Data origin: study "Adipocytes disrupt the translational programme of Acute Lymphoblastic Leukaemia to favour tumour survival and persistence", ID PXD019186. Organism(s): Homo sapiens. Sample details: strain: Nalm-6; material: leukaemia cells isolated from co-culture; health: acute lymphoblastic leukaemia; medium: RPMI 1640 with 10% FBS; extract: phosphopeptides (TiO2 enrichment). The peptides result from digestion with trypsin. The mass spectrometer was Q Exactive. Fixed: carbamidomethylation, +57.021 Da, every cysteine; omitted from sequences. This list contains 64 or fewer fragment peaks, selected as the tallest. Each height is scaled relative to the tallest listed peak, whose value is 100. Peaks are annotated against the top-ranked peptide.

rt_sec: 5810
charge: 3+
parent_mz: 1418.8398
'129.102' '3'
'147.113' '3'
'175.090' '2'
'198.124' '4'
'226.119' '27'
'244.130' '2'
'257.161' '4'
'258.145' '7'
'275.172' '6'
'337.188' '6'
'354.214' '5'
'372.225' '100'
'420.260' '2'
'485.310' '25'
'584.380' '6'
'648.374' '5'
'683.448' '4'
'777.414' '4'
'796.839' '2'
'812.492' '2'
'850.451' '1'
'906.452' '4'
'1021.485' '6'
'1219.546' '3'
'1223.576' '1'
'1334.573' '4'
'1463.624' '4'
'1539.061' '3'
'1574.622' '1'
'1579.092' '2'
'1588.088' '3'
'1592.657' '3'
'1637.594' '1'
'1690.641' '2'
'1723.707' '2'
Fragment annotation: y1 = 147.11; y2 = 275.17; y3 = 372.23; y4 = 485.31; y5 = 584.38; y6 = 683.45; y7 = 812.49; b8 = 850.45; b11 = 1223.58; y1-H2O = 129.10; y2-H2O = 257.16; y2-NH3 = 258.15; y3-H2O = 354.21; a2 = 175.09; internal PQ-CO = 198.12; internal PQ = 226.12; internal PPPK = 420.26; internal PPPKEV = 648.37
ID: MAPPPKEVEEDS(ph)EDEEMS(ph)EDEEDDS(ph)S(ph)GEEVVIPQK
Est. probability: 70%
Measured neutral mass: 4253.498 Da